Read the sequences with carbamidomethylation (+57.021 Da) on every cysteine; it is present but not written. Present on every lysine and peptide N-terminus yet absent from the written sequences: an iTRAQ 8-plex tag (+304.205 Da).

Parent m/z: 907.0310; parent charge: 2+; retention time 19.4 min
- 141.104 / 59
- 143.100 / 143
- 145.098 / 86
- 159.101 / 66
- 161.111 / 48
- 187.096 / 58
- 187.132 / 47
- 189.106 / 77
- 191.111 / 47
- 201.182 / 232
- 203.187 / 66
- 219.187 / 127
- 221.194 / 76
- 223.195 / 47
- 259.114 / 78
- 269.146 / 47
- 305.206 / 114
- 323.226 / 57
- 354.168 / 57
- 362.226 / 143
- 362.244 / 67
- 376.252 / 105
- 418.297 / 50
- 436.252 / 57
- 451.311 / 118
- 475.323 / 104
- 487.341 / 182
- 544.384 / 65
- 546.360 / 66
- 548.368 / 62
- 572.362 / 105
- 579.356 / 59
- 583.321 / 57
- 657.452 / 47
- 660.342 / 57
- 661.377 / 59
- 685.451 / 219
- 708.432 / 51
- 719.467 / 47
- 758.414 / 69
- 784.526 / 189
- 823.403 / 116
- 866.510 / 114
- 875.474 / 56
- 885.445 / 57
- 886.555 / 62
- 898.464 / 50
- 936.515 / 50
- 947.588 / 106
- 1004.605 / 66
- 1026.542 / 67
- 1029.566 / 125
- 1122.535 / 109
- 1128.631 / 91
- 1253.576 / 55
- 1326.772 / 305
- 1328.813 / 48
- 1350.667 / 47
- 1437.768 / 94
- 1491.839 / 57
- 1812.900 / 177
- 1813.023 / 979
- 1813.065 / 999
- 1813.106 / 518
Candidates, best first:
1. GPLIVYGTEGAK (0.90)
PTMs: only the fixed ones
Chemical formula: C69[13C]14H137N19[15N]2O23
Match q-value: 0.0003
Neutral mass: 1812.047 Da
Order not shown by the fragments: G1-L3, E9-A11
Fragment matches: y1 = 451.311, y4 = 708.432, y7 = 1029.566, y8 = 1128.631, b3 = 572.362, b4 = 685.451, b5 = 784.526, b6 = 947.588, b7 = 1004.605, a3 = 544.384, parent = 1813.065

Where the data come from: The sample was sourced from Arachis hypogaea. Experimental condition: run type: fraction series; material: shell; extract: high-pH reversed-phase peptide fraction; itraq channels: mixed treatment conditions. For digestion, trypsin was used. Data acquired on TripleTOF 5600.